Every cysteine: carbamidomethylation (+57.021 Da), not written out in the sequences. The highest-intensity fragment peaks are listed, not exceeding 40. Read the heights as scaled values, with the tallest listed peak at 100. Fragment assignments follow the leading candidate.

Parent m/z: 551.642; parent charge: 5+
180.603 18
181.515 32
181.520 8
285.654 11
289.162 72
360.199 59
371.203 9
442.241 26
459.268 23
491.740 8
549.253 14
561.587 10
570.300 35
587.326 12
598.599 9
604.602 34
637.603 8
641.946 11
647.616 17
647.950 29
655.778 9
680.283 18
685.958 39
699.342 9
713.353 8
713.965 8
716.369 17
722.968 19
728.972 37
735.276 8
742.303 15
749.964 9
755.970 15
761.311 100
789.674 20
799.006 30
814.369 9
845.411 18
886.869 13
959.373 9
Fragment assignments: 761.31: b21^3, 289.16: y3, 360.20: y4, 685.96: y20^3, 728.97: y21^3, 570.30: b5, 604.60: y18^3, 799.01: b22^3, 647.95: y19^3+i, 442.24: b4, 180.60: y4^2, 680.28: b18^3, 845.41: y9, 716.37: y8, 647.62: y19^3, 742.30: b20^3, 549.25: y11^2, 886.87: b16^2, 587.33: y7, 285.65: b5^2, 561.59: y17^3, 814.37: b7, 371.20: b3, 699.34: b6, 491.74: y10^2
Proposed peptide: VRDAQEDEEERAGGDDHEEGGLAGGR, probability 0.99
Modified residues: none | Formula: C107H168N38O48 | Intensity explained: 77% | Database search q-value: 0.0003 | Source protein: Ion transport domain-containing protein (CHLRE_02g112200v5, A0A2K3E314)

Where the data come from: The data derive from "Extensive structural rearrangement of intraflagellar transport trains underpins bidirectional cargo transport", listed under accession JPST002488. Species of origin: Chlamydomonas reinhardtii. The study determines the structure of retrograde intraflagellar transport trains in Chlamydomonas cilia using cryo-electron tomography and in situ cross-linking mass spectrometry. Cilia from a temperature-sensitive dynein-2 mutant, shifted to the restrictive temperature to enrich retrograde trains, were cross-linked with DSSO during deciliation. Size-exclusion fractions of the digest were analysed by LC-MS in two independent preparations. The sample: strain: CC-4422 (dhc1b-3, mt+); genotype: dhc1b-3 temperature-sensitive dynein-2 heavy chain mutant; material: cilia; treatment: 34 °C for 10 hours, in situ DSSO cross-linking; medium: Tris-acetate-phosphate (TAP); extract: DSSO cross-linked peptides, size exclusion chromatography fraction; fraction: SEC C4. The protein sample was treated with trypsin for digestion. Recorded on Orbitrap Eclipse.